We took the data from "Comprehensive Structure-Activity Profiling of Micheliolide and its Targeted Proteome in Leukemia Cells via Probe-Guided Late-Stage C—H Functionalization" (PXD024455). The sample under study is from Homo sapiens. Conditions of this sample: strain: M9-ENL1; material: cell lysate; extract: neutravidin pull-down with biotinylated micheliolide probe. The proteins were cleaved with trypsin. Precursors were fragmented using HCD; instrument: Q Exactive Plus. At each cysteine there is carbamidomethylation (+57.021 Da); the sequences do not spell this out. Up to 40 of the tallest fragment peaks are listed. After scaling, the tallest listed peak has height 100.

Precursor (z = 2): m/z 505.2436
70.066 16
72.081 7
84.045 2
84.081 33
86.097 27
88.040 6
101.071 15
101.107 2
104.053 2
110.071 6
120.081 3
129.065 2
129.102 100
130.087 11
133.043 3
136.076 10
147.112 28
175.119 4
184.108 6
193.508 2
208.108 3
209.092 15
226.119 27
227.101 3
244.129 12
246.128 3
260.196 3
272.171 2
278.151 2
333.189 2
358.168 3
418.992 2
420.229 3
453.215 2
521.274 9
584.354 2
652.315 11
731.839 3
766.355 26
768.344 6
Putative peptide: DKNMTCIK [99%]
Elemental formula: C40H72N12O14S2 | Precursor error: -0.6 ppm | Explained intensity: 73% | Bond coverage: 6 of 7 | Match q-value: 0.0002 | From protein: DNA topoisomerase 2-beta (TOP2B, Q02880) | Residues: 120-127 | Protein's organism: Homo sapiens | Measured neutral mass: 1008.473 Da
What each peak is: 129.102 = y1-H2O, 84.081 = K-NH3 immonium, 147.112 = y1, 226.119 = b2-H2O, 86.097 = L/I immonium, 766.355 = y6, 244.129 = b2, 130.087 = y1-NH3, 652.315 = y5, 521.274 = y4, 88.040 = a1, 260.196 = y2, 358.168 = b3, 227.101 = b2-NH3, 420.229 = y3, 133.043 = C(cam) immonium, 104.053 = M immonium, 101.107 = K immonium